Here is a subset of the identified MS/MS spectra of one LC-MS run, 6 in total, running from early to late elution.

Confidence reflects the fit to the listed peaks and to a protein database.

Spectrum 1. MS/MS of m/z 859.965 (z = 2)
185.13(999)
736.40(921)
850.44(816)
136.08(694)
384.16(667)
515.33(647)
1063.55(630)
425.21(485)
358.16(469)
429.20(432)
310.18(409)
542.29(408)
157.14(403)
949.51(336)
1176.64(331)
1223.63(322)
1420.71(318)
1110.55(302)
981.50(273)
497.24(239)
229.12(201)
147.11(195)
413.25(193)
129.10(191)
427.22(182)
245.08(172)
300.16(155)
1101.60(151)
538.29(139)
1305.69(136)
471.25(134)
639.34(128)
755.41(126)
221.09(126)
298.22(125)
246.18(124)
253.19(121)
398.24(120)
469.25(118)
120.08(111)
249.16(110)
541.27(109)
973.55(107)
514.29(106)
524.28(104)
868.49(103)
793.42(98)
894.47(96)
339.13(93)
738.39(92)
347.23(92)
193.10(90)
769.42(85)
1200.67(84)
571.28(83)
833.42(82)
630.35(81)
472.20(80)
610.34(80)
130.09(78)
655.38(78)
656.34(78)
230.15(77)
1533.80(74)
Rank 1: IAIDELNVNPTIDYK selected as M+1
How sure: confident
Neutral mass: 1717.915 Da (M+1 peak)
Fragment ions:
185.13(999) [b2]
736.40(921) [y6]
850.44(816) [y7]
136.08(694) [imm. Y]
384.16(667) [n/a]
515.33(647) [n/a]
1063.55(630) [y9]
425.21(485) [y3]
358.16(469) [int(IDE)]
429.20(432) [int(AIDE)]
310.18(409) [y2]
542.29(408) [b5]
157.14(403) [a2]
949.51(336) [y8]
1176.64(331) [y10]
1223.63(322) [n/a]
1420.71(318) [y12]
1110.55(302) [n/a]
981.50(273) [n/a]
497.24(239) [n/a]
229.12(201) [int(ID)]
147.11(195) [y1]
413.25(193) [b4]
129.10(191) [y1-H2O]
427.22(182) [int(PTID)]
245.08(172) [int(DE)]
300.16(155) [int(AID)]
1101.60(151) [n/a]
538.29(139) [y4]
1305.69(136) [y11]
471.25(134) [int(IDEL)]
639.34(128) [y5]
755.41(126) [n/a]
221.09(126) [n/a]
298.22(125) [b3]
246.18(124) [n/a]
253.19(121) [n/a]
398.24(120) [n/a]
469.25(118) [n/a]
120.08(111) [n/a]
249.16(110) [n/a]
541.27(109) [n/a]
973.55(107) [n/a]
514.29(106) [a5]
524.28(104) [b5-H2O]
868.49(103) [b8]
793.42(98) [n/a]
894.47(96) [n/a]
339.13(93) [n/a]
738.39(92) [n/a]
347.23(92) [n/a]
193.10(90) [n/a]
769.42(85) [b7]
1200.67(84) [n/a]
571.28(83) [n/a]
833.42(82) [y7-NH3]
630.35(81) [n/a]
472.20(80) [n/a]
610.34(80) [n/a]
130.09(78) [y1-NH3]
655.38(78) [b6]
656.34(78) [n/a]
230.15(77) [n/a]
1533.80(74) [y13]

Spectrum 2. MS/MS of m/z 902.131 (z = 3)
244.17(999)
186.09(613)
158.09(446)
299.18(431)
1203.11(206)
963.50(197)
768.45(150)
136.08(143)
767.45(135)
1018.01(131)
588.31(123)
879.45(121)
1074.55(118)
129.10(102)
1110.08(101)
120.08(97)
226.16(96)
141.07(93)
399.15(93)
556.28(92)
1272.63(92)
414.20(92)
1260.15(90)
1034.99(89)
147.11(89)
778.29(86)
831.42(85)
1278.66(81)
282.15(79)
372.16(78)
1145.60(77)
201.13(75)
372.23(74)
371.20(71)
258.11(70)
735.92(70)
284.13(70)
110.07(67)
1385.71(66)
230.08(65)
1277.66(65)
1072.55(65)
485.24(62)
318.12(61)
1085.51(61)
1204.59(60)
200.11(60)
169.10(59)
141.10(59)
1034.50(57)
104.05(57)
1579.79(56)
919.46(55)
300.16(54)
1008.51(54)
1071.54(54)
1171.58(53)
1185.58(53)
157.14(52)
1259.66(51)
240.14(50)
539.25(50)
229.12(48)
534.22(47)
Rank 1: NAIDAAINQNVGHITYSSFVGATDPK selected as M+1
How sure: confident
Neutral mass: 2703.371 Da (M+1 peak)
Fragment ions:
244.17(999) [y2]
186.09(613) [b2]
158.09(446) [a2]
299.18(431) [b3]
1203.11(206) [y23²⁺]
963.50(197) [n/a]
768.45(150) [n/a]
136.08(143) [imm. Y]
767.45(135) [n/a]
1018.01(131) [y19²⁺]
588.31(123) [y6]
879.45(121) [n/a]
1074.55(118) [y20²⁺]
129.10(102) [y1-H2O]
1110.08(101) [y21²⁺]
120.08(97) [imm. F]
226.16(96) [y2-H2O]
141.07(93) [n/a]
399.15(93) [n/a]
556.28(92) [b6]
1272.63(92) [y12]
414.20(92) [b4]
1260.15(90) [y24²⁺ 13C]
1034.99(89) [n/a]
147.11(89) [y1]
778.29(86) [n/a]
831.42(85) [y16-NH3²⁺]
1278.66(81) [n/a]
282.15(79) [b3-NH3]
372.16(78) [n/a]
1145.60(77) [y22²⁺]
201.13(75) [int(ID-CO)]
372.23(74) [n/a]
371.20(71) [int(AIDA)]
258.11(70) [int(DAA)]
735.92(70) [n/a]
284.13(70) [n/a]
110.07(67) [imm. H]
1385.71(66) [y13]
230.08(65) [n/a]
1277.66(65) [n/a]
1072.55(65) [n/a]
485.24(62) [b5]
318.12(61) [n/a]
1085.51(61) [n/a]
1204.59(60) [n/a]
200.11(60) [n/a]
169.10(59) [n/a]
141.10(59) [n/a]
1034.50(57) [n/a]
104.05(57) [n/a]
1579.79(56) [y15]
919.46(55) [n/a]
300.16(54) [int(AID)]
1008.51(54) [y10]
1071.54(54) [n/a]
1171.58(53) [y11]
1185.58(53) [n/a]
157.14(52) [n/a]
1259.66(51) [y24²⁺]
240.14(50) [n/a]
539.25(50) [b6-NH3]
229.12(48) [int(ID)]
534.22(47) [n/a]

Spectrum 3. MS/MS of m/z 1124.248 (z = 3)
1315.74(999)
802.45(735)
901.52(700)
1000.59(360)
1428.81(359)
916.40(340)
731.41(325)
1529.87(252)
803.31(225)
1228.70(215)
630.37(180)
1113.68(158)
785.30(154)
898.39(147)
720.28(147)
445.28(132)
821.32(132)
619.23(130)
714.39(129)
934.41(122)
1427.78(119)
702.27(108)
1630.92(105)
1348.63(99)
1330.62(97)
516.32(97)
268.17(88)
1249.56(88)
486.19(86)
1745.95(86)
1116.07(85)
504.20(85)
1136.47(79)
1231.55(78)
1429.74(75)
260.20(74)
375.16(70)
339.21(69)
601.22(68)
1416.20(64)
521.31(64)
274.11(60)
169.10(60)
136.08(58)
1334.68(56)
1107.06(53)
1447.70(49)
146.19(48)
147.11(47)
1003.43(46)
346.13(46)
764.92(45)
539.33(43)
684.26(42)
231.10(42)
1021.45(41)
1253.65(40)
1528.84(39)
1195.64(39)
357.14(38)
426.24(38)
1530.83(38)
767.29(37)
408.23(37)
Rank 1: APVASIYYDGGIGDVSYLTPDGTQQANVTLKR selected as M+1
How sure: fairly confident
Neutral mass: 3369.722 Da (M+1 peak)
Fragment ions:
1315.74(999) [n/a]
802.45(735) [n/a]
901.52(700) [n/a]
1000.59(360) [n/a]
1428.81(359) [n/a]
916.40(340) [n/a]
731.41(325) [n/a]
1529.87(252) [n/a]
803.31(225) [n/a]
1228.70(215) [n/a]
630.37(180) [n/a]
1113.68(158) [n/a]
785.30(154) [n/a]
898.39(147) [n/a]
720.28(147) [n/a]
445.28(132) [n/a]
821.32(132) [n/a]
619.23(130) [n/a]
714.39(129) [y13²⁺]
934.41(122) [n/a]
1427.78(119) [y13]
702.27(108) [n/a]
1630.92(105) [n/a]
1348.63(99) [n/a]
1330.62(97) [n/a]
516.32(97) [n/a]
268.17(88) [b3]
1249.56(88) [n/a]
486.19(86) [n/a]
1745.95(86) [n/a]
1116.07(85) [n/a]
504.20(85) [n/a]
1136.47(79) [n/a]
1231.55(78) [n/a]
1429.74(75) [n/a]
260.20(74) [n/a]
375.16(70) [n/a]
339.21(69) [b4]
601.22(68) [n/a]
1416.20(64) [y26²⁺]
521.31(64) [b6-H2O]
274.11(60) [n/a]
169.10(60) [b2]
136.08(58) [imm. Y]
1334.68(56) [y25²⁺]
1107.06(53) [n/a]
1447.70(49) [n/a]
146.19(48) [n/a]
147.11(47) [n/a]
1003.43(46) [n/a]
346.13(46) [n/a]
764.92(45) [y14²⁺]
539.33(43) [b6]
684.26(42) [n/a]
231.10(42) [n/a]
1021.45(41) [n/a]
1253.65(40) [n/a]
1528.84(39) [y14]
1195.64(39) [y23²⁺]
357.14(38) [n/a]
426.24(38) [b5]
1530.83(38) [n/a]
767.29(37) [n/a]
408.23(37) [b5-H2O]

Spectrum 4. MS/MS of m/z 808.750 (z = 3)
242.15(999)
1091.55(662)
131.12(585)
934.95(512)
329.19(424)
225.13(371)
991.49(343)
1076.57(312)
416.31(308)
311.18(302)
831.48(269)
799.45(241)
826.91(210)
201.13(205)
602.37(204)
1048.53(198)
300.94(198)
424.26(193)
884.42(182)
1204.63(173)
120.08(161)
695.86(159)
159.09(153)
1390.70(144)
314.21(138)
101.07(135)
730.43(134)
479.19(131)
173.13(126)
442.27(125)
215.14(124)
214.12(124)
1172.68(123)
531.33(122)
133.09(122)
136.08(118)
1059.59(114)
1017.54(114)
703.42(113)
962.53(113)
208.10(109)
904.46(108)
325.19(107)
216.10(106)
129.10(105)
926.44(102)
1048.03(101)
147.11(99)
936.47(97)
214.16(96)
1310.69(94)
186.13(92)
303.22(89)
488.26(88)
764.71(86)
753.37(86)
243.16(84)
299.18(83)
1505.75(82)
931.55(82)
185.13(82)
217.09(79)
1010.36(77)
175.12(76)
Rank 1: IQSLITDFDWQNMTQADLRK selected as M+1
How sure: confident
Neutral mass: 2423.228 Da (M+1 peak)
Fragment ions:
242.15(999) [b2]
1091.55(662) [y18²⁺]
131.12(585) [n/a]
934.95(512) [y15²⁺]
329.19(424) [b3]
225.13(371) [b2-NH3]
991.49(343) [y16²⁺]
1076.57(312) [y9]
416.31(308) [y3]
311.18(302) [b3-H2O]
831.48(269) [y7]
799.45(241) [n/a]
826.91(210) [y13²⁺]
201.13(205) [int(SL)]
602.37(204) [y5]
1048.53(198) [y17²⁺ 13C]
300.94(198) [n/a]
424.26(193) [b4-H2O]
884.42(182) [y14²⁺]
1204.63(173) [y10]
120.08(161) [imm. F]
695.86(159) [y11²⁺]
159.09(153) [imm. W]
1390.70(144) [y11]
314.21(138) [int(SLI)]
101.07(135) [imm. Q]
730.43(134) [y6]
479.19(131) [int(TDFD)]
173.13(126) [int(SL-CO)]
442.27(125) [b4]
215.14(124) [int(IT)]
214.12(124) [n/a]
1172.68(123) [n/a]
531.33(122) [y4]
133.09(122) [n/a]
136.08(118) [n/a]
1059.59(114) [n/a]
1017.54(114) [n/a]
703.42(113) [n/a]
962.53(113) [y8]
208.10(109) [n/a]
904.46(108) [n/a]
325.19(107) [n/a]
216.10(106) [int(QS)]
129.10(105) [y1-H2O]
926.44(102) [y15-NH3²⁺]
1048.03(101) [y17²⁺]
147.11(99) [y1]
936.47(97) [n/a]
214.16(96) [a2]
1310.69(94) [n/a]
186.13(92) [n/a]
303.22(89) [y2]
488.26(88) [n/a]
764.71(86) [n/a]
753.37(86) [y12²⁺]
243.16(84) [n/a]
299.18(83) [n/a]
1505.75(82) [y12]
931.55(82) [n/a]
185.13(82) [n/a]
217.09(79) [int(TD)]
1010.36(77) [n/a]
175.12(76) [n/a]

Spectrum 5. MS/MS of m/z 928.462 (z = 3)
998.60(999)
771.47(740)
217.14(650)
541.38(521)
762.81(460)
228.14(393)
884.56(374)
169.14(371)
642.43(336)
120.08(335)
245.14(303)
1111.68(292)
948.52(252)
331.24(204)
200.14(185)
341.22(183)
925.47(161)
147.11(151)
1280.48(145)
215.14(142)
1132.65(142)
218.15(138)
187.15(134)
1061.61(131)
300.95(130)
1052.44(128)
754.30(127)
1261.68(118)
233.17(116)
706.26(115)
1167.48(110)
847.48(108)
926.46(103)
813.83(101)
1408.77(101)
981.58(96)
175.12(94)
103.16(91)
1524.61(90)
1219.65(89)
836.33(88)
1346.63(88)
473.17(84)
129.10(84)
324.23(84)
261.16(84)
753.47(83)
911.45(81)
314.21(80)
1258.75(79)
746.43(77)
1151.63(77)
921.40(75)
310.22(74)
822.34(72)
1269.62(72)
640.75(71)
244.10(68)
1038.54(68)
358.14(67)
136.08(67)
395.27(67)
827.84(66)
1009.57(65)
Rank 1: IMSSAM(+15.99)HFMDQNDFINIETPILAK selected as M+1
How sure: fairly confident
Other possibilities: IMSSAMHFM(+15.99)DQNDFINIETPILAK selected as M+1 (doubtful)
Too few site-determining ions to place the modification firmly.
Neutral mass: 2782.364 Da (M+1 peak)
Fragment ions (top candidate):
998.60(999) [y9]
771.47(740) [y7]
217.14(650) [a2]
541.38(521) [y5]
762.81(460) [b13²⁺]
228.14(393) [int(IN)]
884.56(374) [y8]
169.14(371) [n/a]
642.43(336) [y6]
120.08(335) [imm. F]
245.14(303) [b2]
1111.68(292) [y10]
948.52(252) [n/a]
331.24(204) [y3]
200.14(185) [y2-H2O]
341.22(183) [int(INI)]
925.47(161) [n/a]
147.11(151) [y1]
1280.48(145) [n/a]
215.14(142) [n/a]
1132.65(142) [n/a]
218.15(138) [y2]
187.15(134) [n/a]
1061.61(131) [n/a]
300.95(130) [n/a]
1052.44(128) [b9]
754.30(127) [b13-NH3²⁺]
1261.68(118) [n/a]
233.17(116) [int(FI-CO)]
706.26(115) [n/a]
1167.48(110) [b10]
847.48(108) [n/a]
926.46(103) [n/a]
813.83(101) [n/a]
1408.77(101) [n/a]
981.58(96) [y9-NH3]
175.12(94) [n/a]
103.16(91) [n/a]
1524.61(90) [b13]
1219.65(89) [n/a]
836.33(88) [b14²⁺]
1346.63(88) [n/a]
473.17(84) [int(DQND)]
129.10(84) [y1-H2O]
324.23(84) [int(PIL)]
261.16(84) [int(FI)]
753.47(83) [y7-H2O]
911.45(81) [n/a]
314.21(80) [y3-NH3]
1258.75(79) [y11]
746.43(77) [n/a]
1151.63(77) [n/a]
921.40(75) [b8]
310.22(74) [n/a]
822.34(72) [n/a]
1269.62(72) [y22²⁺]
640.75(71) [n/a]
244.10(68) [int(DQ)]
1038.54(68) [n/a]
358.14(67) [int(DQN)]
136.08(67) [n/a]
395.27(67) [int(PILA)]
827.84(66) [b14-NH3²⁺]
1009.57(65) [n/a]

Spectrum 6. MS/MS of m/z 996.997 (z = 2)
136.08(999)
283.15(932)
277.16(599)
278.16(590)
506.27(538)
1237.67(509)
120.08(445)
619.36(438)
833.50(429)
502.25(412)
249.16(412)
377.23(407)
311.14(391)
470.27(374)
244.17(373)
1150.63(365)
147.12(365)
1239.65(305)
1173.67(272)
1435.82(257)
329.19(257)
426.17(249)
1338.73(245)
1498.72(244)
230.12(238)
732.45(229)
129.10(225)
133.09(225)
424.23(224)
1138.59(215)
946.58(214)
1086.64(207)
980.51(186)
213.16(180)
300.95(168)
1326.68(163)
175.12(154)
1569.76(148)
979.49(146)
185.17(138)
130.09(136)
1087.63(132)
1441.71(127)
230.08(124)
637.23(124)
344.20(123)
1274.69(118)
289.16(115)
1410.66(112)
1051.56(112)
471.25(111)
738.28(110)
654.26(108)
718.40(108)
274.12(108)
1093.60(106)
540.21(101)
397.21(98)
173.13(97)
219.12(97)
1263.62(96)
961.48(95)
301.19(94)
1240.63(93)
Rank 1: YFDNNTSGM(+15.99)ITLLEVMK selected as M+1
How sure: confident
Neutral mass: 1991.979 Da (M+1 peak)
Fragment ions:
136.08(999) [imm. Y]
283.15(932) [a2]
277.16(599) [n/a]
278.16(590) [y2]
506.27(538) [y4]
1237.67(509) [y11]
120.08(445) [imm. F]
619.36(438) [y5]
833.50(429) [y7]
502.25(412) [n/a]
249.16(412) [n/a]
377.23(407) [y3]
311.14(391) [b2]
470.27(374) [n/a]
244.17(373) [n/a]
1150.63(365) [y10]
147.12(365) [y1]
1239.65(305) [n/a]
1173.67(272) [y11-CH4SO]
1435.82(257) [n/a]
329.19(257) [n/a]
426.17(249) [b3]
1338.73(245) [y12]
1498.72(244) [n/a]
230.12(238) [n/a]
732.45(229) [y6]
129.10(225) [y1-H2O]
133.09(225) [n/a]
424.23(224) [n/a]
1138.59(215) [n/a]
946.58(214) [y8]
1086.64(207) [y10-CH4SO]
980.51(186) [n/a]
213.16(180) [n/a]
300.95(168) [n/a]
1326.68(163) [n/a]
175.12(154) [n/a]
1569.76(148) [n/a]
979.49(146) [n/a]
185.17(138) [n/a]
130.09(136) [y1-NH3]
1087.63(132) [n/a]
1441.71(127) [n/a]
230.08(124) [int(DN)]
637.23(124) [b5-NH3]
344.20(123) [n/a]
1274.69(118) [n/a]
289.16(115) [n/a]
1410.66(112) [n/a]
1051.56(112) [n/a]
471.25(111) [n/a]
738.28(110) [b6-NH3]
654.26(108) [b5]
718.40(108) [n/a]
274.12(108) [n/a]
1093.60(106) [y9]
540.21(101) [b4]
397.21(98) [n/a]
173.13(97) [n/a]
219.12(97) [n/a]
1263.62(96) [n/a]
961.48(95) [n/a]
301.19(94) [n/a]
1240.63(93) [n/a]

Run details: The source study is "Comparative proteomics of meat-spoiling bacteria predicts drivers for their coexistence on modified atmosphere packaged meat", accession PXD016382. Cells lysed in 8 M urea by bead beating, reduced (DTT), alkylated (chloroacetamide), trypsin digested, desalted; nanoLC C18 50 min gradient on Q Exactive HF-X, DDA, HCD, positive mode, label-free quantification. Sample details: material: bacterial cells; medium: meat simulation medium; time: exponential growth phase. Cleaved with trypsin. How were the spectra acquired? On Q Exactive HF-X, using HCD.